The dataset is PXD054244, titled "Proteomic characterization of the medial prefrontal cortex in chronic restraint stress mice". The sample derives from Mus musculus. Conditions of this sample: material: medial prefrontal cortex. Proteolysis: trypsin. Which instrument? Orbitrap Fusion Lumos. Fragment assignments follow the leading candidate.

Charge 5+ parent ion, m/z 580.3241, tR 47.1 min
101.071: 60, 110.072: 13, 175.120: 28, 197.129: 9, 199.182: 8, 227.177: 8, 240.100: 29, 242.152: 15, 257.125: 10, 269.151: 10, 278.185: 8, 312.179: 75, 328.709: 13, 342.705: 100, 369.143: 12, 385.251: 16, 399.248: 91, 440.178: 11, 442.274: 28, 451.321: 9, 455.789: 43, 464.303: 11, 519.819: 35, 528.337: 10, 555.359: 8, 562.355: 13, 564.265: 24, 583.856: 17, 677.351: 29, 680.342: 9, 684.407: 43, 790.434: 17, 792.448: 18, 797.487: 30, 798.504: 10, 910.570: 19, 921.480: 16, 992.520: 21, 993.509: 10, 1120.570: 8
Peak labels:
| m/z | ion |
|---|---|
| 175.120 | y1 +R |
| 312.179 | y2 +H |
| 564.265 | y4 +HD |
| 677.351 | y5 +L |
| 790.434 | y6 +L |
| 921.480 | y7 +M |
| 992.520 | y8 +A |
| 1120.570 | y9 +Q |
| 442.274 | b1 +(tmtpro)-H |
| 555.359 | b2 +L |
| 278.185 | b2++ |
| 684.407 | b3 +E |
| 342.705 | b3++ |
| 797.487 | b4 +I |
| 399.248 | b4++ |
| 910.570 | b5 +L |
| 455.789 | b5++ |
| 519.819 | b6++ +Q |
| 583.856 | b7++ +Q |
| 680.342 | y11-H2O++ |
| 199.182 | internal IL-CO |
| 227.177 | internal IL |
| 242.152 | internal LQ |
| 257.125 | internal QQ |
| 101.071 | Imm-Q |
| 110.072 | Imm-H |
Candidates, best first:
  (tmtpro)-HLEILQQQLLQEQAMLLHDHR (prob. 0.99)
Modifications: a TMTpro tag on the N-terminus
Molecular formula: C121[13C]7H210N36[15N]2O36S
Theoretical neutral mass: 2896.5666 Da
Precursor mass error: +6.0 ppm
Share of listed intensity explained: 81%
Cleavages seen: 15 of 20
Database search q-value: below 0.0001
Species: Mus musculus